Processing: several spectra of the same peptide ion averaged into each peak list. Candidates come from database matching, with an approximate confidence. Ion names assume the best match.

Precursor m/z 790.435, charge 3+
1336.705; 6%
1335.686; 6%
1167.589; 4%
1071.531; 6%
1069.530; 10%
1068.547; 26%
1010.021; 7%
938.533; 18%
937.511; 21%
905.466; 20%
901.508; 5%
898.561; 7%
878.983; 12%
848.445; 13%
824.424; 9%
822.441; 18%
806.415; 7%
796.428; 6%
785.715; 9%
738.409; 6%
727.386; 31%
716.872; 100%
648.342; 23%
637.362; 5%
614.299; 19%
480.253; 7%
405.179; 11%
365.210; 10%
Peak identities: y(3) +WFK (480.253); y(5) +PA (648.342); y(7) +SL (848.445); y(8) +G (905.466); y(9) +Y (1068.547); y(10) +V (1167.589); y(12) +PA (1335.686); y(13)++ +P (716.872); b(6) (614.299); b(7) +I (727.386); b(8) +P (824.424); b(9) +L (937.511); b(8)-H2O (806.415); a(8) (796.428); internal-PPAV (365.210); internal-AWF (405.179); y(12) isotope (1336.705)
Leading candidate: NTTSPLIPLPPAVYGSLPAWFK
Probability correct: 99%
Mods: none | Chemical formula: C115H173N25O29 | Residues whose order the peaks leave open: N1-L6, P11-A12, S16-L17, P18-A19, W20-K22

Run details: Material from Zea mays was analysed. Fragmentation used: CID.